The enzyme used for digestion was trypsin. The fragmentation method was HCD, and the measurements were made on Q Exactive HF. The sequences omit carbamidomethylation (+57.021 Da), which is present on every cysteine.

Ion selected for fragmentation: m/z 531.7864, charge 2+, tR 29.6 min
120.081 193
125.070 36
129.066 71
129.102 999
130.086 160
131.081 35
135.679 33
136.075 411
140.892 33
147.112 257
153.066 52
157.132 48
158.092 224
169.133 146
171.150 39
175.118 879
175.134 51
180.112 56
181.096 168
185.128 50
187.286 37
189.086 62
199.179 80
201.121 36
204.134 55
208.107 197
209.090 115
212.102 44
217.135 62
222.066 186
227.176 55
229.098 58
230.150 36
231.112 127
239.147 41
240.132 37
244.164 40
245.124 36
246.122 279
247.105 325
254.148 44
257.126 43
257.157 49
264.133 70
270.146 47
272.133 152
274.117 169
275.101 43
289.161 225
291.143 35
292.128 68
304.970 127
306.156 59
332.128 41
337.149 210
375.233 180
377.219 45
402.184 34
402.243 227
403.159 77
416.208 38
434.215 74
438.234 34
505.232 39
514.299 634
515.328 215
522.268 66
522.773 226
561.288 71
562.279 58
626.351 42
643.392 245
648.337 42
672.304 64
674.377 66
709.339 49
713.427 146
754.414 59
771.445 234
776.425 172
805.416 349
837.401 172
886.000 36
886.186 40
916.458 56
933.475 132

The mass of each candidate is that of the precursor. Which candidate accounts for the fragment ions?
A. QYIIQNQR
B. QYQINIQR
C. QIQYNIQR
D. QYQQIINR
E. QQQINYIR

The answer is D, QYQQIINR. In terms of matched b and y ions, the counts are 3 for A, 4 for B, 1 for C, 7 for D and 2 for E.

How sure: 99%
Labelled peaks: y1 = 175.118, immonium Y = 136.075, y5 = 643.392, y6 = 771.445, y3 = 402.243, y2 = 289.161, y1-NH3 = 158.092, y4 = 515.328, b2-H2O = 274.117, y2-NH3 = 272.133, b3-NH3 = 403.159, a2 = 264.133, b2 = 292.128, y6-NH3 = 754.414, b2-NH3 = 275.101